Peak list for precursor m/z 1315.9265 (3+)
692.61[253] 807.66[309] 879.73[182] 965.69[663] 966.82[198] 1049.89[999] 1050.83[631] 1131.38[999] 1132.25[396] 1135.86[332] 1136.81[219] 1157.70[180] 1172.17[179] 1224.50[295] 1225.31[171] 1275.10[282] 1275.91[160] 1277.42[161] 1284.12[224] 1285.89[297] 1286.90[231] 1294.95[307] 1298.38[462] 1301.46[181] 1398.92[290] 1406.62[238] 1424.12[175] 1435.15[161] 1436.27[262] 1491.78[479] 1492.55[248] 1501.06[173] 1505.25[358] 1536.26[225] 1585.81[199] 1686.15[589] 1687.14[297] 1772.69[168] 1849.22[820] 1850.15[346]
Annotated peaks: y6 (692.61); y7 (807.66); y9 (965.69); y11 (1135.86); y20^2 (1049.89); y21^2 (1131.38); y23^2 (1224.50); b12 (1285.89); b13 (1398.92); b16 (1686.15); b17 (1849.22); y9 iso1 (966.82); y11 iso1 (1136.81); b12 iso1 (1286.90); b16 iso1 (1687.14); b17 iso1 (1850.15)
Interpretation: YLGPFSGESPSYLTGEYPGDYGWDTAGLSADPETFAK
Certainty: probable
Calculated monoisotopic mass: 3944.7581 Da | Precursor mass error: -0.1 ppm | Intensity explained: 54% | Cleavages seen: 9 of 36 | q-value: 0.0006 | Measured neutral mass: 3944.758 Da

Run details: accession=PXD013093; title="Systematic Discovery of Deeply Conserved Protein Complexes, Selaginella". Source species: Selaginella moellendorffii. Recorded for this sample: run type: fraction series; material: green tissue; extract: native protein extract, size exclusion chromatography; fraction: SEC fraction 04. Enzyme used for proteolysis: trypsin. Note that the instrument was Orbitrap Fusion Lumos. Fragments were measured at unit resolution, so match them within 0.5 m/z.